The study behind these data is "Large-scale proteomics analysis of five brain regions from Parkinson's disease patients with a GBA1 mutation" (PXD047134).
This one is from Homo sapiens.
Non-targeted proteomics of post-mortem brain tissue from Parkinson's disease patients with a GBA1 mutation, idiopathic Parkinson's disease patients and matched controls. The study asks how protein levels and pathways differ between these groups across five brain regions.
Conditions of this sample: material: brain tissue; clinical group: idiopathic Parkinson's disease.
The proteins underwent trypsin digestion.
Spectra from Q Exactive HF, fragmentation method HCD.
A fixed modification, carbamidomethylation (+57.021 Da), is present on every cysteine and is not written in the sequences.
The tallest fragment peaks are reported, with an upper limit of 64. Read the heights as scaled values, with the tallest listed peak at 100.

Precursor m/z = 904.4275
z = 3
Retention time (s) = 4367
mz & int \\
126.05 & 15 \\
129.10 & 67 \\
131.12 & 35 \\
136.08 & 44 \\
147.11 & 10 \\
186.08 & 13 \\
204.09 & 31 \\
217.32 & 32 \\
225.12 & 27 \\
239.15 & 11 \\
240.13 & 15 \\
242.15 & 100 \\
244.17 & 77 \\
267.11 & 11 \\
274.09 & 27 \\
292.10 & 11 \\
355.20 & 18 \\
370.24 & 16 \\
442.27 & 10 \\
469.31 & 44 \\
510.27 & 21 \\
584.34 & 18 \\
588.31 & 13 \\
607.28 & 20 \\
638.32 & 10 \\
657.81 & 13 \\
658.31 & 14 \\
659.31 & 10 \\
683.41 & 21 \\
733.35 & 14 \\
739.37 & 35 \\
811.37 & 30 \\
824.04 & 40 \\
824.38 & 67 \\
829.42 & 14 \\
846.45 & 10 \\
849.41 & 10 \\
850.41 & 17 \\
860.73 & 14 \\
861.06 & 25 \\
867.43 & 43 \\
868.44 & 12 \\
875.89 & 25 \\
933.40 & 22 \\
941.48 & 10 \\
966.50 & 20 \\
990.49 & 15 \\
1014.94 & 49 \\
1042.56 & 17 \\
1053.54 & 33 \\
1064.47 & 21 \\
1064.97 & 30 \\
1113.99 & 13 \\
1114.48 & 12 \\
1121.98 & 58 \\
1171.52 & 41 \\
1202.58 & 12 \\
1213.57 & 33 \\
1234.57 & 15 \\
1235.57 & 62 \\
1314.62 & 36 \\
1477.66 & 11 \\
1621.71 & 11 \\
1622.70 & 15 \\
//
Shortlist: {"IQKVDVYDEGSYTCSVQTQHEPK": "secure, 99%"}
Modified residues: only the fixed ones; Formula: C116H179N31O42S; Mass error: +2.3 ppm; Cleavages seen: 19 of 22; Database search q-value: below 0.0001; Protein match: Limbic system-associated membrane protein (LSAMP, Q13449); Stretches of unproven order: I1-Q2, G10-S11, H20-E21
Peak assignments:
ion	m/z
b2	242.15
y2	244.17
y21^3 isotope	824.38
y1-18	129.10
y21^2	1235.57
y19^2	1121.98
y17^2	1014.94
b4	469.31
imm Y	136.08
y7	867.43
y20^2	1171.52
y21^3	824.04
y11	1314.62
y6	739.37
y9	1053.54
y10	1213.57
y18^2 isotope	1064.97
y14^2	811.37
b2-17	225.12
y15^2	875.89
y16^2	933.40
b6	683.41
y4	510.27
y18^2	1064.47
y8	966.50
y10^2	607.28
b5	584.34
y3-18	355.20
y7-17	850.41
b3	370.24
y14 isotope	1622.70
b11	1234.57
y11^2 isotope	658.31
y11^2	657.81
int(HE)	267.11
y12	1477.66
y14	1621.71
y7-18	849.41
int(KVDV)	442.27
y5	638.32
y1	147.11